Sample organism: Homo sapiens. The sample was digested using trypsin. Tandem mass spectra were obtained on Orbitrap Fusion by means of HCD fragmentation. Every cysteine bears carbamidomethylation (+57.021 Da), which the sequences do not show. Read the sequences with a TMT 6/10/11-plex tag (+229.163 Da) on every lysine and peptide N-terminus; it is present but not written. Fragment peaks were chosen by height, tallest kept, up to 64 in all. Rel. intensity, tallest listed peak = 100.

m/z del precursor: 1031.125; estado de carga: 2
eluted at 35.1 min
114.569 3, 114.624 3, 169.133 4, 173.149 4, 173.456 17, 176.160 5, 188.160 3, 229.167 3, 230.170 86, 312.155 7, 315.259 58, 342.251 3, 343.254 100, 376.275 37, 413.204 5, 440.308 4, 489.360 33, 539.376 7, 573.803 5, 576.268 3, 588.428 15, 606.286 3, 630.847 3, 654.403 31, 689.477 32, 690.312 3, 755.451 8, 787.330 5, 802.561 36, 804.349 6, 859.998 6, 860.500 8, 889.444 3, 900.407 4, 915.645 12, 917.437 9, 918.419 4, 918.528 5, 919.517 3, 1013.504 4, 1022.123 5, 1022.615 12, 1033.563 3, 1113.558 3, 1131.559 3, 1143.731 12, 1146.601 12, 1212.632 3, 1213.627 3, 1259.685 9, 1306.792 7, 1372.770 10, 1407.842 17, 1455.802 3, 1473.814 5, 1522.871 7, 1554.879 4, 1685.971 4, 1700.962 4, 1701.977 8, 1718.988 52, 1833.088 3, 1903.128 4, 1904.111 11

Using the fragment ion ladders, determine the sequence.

The precursor ion at m/z 1031.125 carries charge 2+, so its neutral mass is 2060.235 Da.

y series read C-terminus first; origin at water plus a proton (19.018):
y1 376.275: +357.257 = K(+229.16)
y2 489.360: +113.085 = L/I
y3 588.428: +99.068 = V
y4 689.477: +101.049 = T
y5 802.561: +113.084 = L/I
y6 915.645: +113.084 = L/I
y8 1143.731: +228.086 = a gap that fits M + P, or N + N (order open)
y9 1306.792: +163.061 = Y
y10 1407.842: +101.050 = T
y11 1522.871: +115.029 = D
y13 1718.988: +196.117 = a gap that fits P + V (order open)
Taking the last y ion from MH+ leaves 342.25 = L/I with the terminal +229.16

b series (read from the N-terminus; start 1.007, a proton):
b1 343.254: +342.247 = L/I with the terminal +229.16
b2 440.308: +97.054 = P
b3 539.376: +99.068 = V
b4 654.403: +115.027 = D
b5 755.451: +101.048 = T
b ion 1146.601: +391.150 = a gap that this step does not resolve
b ion 1259.685: +113.084 = L/I
b ion 1372.770: +113.085 = L/I
b ion 1473.814: +101.044 = T
b ion 1685.971: +212.157 = a gap that fits L/I + V (order open)
End of the b ladder to MH+ - H2O: 357.26 = K(+229.16)

These steps get as far as LPVDTY[228.086]LLTVLK, leaving the gaps open. L = Leu or Ile.

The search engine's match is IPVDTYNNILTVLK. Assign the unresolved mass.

228.086 Da is NN, whose residues add up to 228.086.
Whole peptide: calculated 2060.229 Da, measured 2060.235.

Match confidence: almost certain
Labelled peaks: y1 +K at 376.275; y2 +L at 489.360; y3 +V at 588.428; y4 +T at 689.477; y5 +L at 802.561; y6 +I at 915.645; y8 +NN at 1143.731; y9 +Y at 1306.792; y10 +T at 1407.842; y11 +D at 1522.871; y13 +PV at 1718.988; y13^2 at 859.998; b1 +I at 343.254; b2 +P at 440.308; b3 +V at 539.376; b4 +D at 654.403; b5 +T at 755.451; b8 +YNN at 1146.601; b9 +I at 1259.685; b10 +L at 1372.770; b11 +T at 1473.814; b13 +VL at 1685.971; y13-NH3 at 1701.977; b11-H2O at 1455.802; b12-H2O at 1554.879; a1 at 315.259; precursor-H2O^2 at 1022.123; precursor-NH3^2 at 1022.615; internal PVD at 312.155; internal PVDT at 413.204; internal PVDTY at 576.268; internal PVDTYN at 690.312; whole tag at 230.170; y13^2 iso1 at 860.500